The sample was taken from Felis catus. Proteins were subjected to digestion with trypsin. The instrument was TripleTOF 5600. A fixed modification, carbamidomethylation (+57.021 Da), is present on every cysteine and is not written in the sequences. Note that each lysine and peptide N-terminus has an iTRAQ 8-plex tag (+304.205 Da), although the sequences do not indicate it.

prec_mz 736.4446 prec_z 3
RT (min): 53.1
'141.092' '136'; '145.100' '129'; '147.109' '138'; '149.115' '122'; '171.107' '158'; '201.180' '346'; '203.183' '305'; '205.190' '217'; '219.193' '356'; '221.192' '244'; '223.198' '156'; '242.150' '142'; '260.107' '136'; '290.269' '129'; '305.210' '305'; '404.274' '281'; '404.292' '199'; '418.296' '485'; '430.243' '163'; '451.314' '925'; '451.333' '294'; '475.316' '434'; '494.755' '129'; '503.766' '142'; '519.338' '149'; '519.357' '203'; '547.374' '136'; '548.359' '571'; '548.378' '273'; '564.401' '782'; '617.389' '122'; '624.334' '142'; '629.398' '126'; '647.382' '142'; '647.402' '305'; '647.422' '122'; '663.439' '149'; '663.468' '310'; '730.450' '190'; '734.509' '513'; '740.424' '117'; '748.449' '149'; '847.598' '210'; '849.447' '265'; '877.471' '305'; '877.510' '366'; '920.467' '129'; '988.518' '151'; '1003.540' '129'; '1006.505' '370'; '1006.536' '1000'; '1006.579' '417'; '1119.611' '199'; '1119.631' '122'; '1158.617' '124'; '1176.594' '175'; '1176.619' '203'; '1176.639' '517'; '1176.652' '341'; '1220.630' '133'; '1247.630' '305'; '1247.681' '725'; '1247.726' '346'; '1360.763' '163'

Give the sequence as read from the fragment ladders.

The precursor is at m/z 736.4446, its charge is 3+, and its neutral mass is 2206.312 Da.

Take water plus a proton (19.018) as the start and read the y series from the C-terminus:
y1 451.314: +432.296 = K(+304.21)
y2 564.401: +113.087 = L/I
y3 663.468: +99.067 = V
y4 734.509: +71.041 = A
y5 847.598: +113.089 = L/I
From the last y ion up to MH+: 1359.72 = a gap (residues unknown)

With a proton (1.007) as the starting point, the b ladder from the N-terminus reads:
b1 418.296: +417.289 = L/I with the terminal +304.21
b2 519.338: +101.042 = T
b3 647.402: +128.064 = Q
b4 748.449: +101.047 = T
b6 1006.536: +258.087 = tentatively E + E
b7 1119.611: +113.075 = L/I
b8 1176.639: +57.028 = G
b9 1247.681: +71.042 = A
b10 1360.763: +113.082 = L/I

Combined: LTQT[258.087]LGALLAVLK. These steps give only the mass of each gap. Mass does not tell L from I, so L stands for either.

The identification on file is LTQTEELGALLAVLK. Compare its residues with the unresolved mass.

258.087 Da is EE, whose residues add up to 258.085.
Whole peptide: calculated 2206.340 Da, measured 2206.312.

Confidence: secure, 99%
Fragment assignments:
451.314,y1
564.401,y2
663.468,y3
734.509,y4
847.598,y5
730.450,y11++
418.296,b1
519.338,b2
647.402,b3
748.449,b4
1006.536,b6
1119.611,b7
1176.639,b8
1247.681,b9
1360.763,b10
547.374,y2-NH3
629.398,b3-H2O
988.518,b6-H2O
1158.617,b8-H2O
242.150,int LGA
305.210,whole tag